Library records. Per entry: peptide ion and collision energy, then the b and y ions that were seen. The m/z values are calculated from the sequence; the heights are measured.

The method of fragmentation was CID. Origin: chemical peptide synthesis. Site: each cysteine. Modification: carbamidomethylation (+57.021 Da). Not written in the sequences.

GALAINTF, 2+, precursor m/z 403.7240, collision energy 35
129.066; 5 b2,
166.086; 52 y1,
267.134; 46 y2,
313.187; 6 b4,
381.177; 3 y3,
540.314; 55 b6,
641.362; 100 b7

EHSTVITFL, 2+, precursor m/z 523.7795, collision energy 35
279.170; 61 y2,
380.218; 61 y3,
384.698; 4 b7^2,
458.232; 100 b8^2,
493.302; 23 y4,
554.257; 21 b5,
667.341; 88 b6,
768.389; 68 b7,
915.457; 41 b8

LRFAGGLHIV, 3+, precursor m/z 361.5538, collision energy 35
118.086; 4 y1,
184.618; 2 y3^2,
209.134; 1 b3^2,
231.170; 100 y2,
241.160; 4 y4^2,
244.653; 36 b4^2,
269.671; 28 y5^2,
270.192; 10 b2,
273.163; 26 b5^2,
298.182; 62 y6^2,
301.674; 10 b6^2,
333.700; 25 y7^2,
368.229; 7 y3,
407.235; 8 y8^2,
417.261; 14 b3,
426.746; 16 b8^2,
481.313; 18 y4,
483.288; 31 b9^2,
485.285; 20 y9^2,
488.298; 33 b4,
538.335; 28 y5,
545.319; 15 b5,
595.356; 49 y6,
602.341; 4 b6

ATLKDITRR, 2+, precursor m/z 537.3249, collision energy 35
173.092; 1 b2,
175.119; 21 y1,
273.180; 3 y4^2,
330.693; 4 y5^2,
331.220; 2 y2,
372.219; 3 b7^2,
394.741; 10 y6^2,
414.271; 5 b4,
432.268; 6 y3,
450.269; 4 b8^2,
451.283; 15 y7^2,
501.806; 11 y8^2,
529.298; 100 b5,
545.352; 18 y4,
642.382; 4 b6,
660.379; 12 y5,
743.430; 2 b7,
788.474; 2 y6,
899.531; 23 b8

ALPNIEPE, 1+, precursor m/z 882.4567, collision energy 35
374.156; 2 y3,
396.224; 1 b4,
509.308; 11 b5,
638.351; 100 b6,
698.336; 46 y6,
735.404; 4 b7,
811.420; 3 y7

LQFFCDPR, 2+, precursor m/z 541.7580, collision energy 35
175.119; 4 y1,
242.150; 31 b2,
272.172; 100 y2,
387.199; 2 y3,
389.218; 12 b3,
421.187; 1 y6^2,
485.216; 5 y7^2,
694.298; 20 y5,
696.317; 3 b5,
811.344; 97 b6,
841.366; 94 y6